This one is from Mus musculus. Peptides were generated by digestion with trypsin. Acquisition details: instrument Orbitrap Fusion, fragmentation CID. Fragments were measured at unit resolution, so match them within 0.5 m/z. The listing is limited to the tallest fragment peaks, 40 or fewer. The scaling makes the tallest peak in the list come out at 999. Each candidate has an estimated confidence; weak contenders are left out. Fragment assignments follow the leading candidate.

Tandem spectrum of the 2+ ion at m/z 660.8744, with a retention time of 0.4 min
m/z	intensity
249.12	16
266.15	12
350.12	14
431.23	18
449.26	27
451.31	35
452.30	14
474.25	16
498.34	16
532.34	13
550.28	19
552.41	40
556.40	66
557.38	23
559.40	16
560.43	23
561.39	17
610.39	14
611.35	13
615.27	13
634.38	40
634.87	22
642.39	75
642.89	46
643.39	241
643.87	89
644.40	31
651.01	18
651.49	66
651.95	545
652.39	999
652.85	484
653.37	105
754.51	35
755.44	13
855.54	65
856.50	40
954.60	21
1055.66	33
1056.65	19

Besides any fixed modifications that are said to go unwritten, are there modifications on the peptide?
The answer is yes: an iTRAQ 8-plex tag on K9.

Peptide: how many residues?
The peptide is 9 residues long.

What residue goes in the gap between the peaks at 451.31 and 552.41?
The residue matching the gap of 101.10 is threonine (T), residue mass 101.05.

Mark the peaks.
{"y(1)+": 451.31, "y(2)+": 552.41, "y(4)+": 754.51, "y(5)+": 855.54, "y(6)+": 954.60, "y(7)+": 1055.66, "b(2)+": 266.15, "b(2)-NH3+": 249.12, "b(3)-NH3+": 350.12, "b(4)-NH3+": 449.26, "parent-H2O++": 651.95, "y(1)+ isotope": 452.30, "y(4)+ isotope": 755.44, "y(5)+ isotope": 856.50, "y(7)+ isotope": 1056.65}

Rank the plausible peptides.
QHTVTTTTK(itraq8) (confidence 99%)

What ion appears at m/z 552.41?
The peak at m/z 552.41 is y(2)+: the last 2 residues (TK), charge 1+.

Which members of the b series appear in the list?
b2.